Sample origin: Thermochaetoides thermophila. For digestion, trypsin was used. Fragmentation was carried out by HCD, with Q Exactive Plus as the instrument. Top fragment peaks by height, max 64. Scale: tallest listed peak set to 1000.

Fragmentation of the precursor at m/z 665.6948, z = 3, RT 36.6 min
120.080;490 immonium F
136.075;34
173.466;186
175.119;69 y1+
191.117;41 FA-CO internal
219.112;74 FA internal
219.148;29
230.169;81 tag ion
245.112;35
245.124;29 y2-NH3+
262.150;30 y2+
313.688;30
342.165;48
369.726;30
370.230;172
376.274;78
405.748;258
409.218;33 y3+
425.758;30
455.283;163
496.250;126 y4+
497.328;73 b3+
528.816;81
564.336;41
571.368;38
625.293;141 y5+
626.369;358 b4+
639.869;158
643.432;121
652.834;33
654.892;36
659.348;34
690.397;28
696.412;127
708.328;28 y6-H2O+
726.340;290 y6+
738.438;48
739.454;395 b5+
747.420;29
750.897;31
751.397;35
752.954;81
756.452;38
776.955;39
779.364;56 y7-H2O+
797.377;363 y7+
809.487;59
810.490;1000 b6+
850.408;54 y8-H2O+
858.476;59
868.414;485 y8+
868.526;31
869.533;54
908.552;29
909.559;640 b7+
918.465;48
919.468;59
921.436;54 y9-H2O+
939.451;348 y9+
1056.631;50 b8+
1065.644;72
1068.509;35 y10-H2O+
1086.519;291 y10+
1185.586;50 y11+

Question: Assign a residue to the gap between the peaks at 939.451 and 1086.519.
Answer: The peaks are 147.068 apart, matching phenylalanine (F) with residue mass 147.068.

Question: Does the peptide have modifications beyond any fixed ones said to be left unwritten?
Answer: Yes, it carries a TMT 6/10/11-plex tag on the N-terminus.

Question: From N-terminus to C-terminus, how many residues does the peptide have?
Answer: 17 residues.

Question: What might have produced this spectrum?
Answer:
  (tmt)-PAVELAVFAAATESFSR (99%)

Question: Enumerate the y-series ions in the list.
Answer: y1, y2, y3, y4, y5, y6, y7, y8, y9, y10 and y11.

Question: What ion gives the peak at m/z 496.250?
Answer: m/z 496.250 represents y4+, namely the last 4 residues (SFSR), charge 1+.

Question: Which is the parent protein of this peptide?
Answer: hydroxymethylglutaryl-CoA lyase (CTHT_0015700, G0S221, Chaetomium thermophilum), residues 176 to 192.

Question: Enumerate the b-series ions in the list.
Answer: b3, b4, b5, b6, b7 and b8.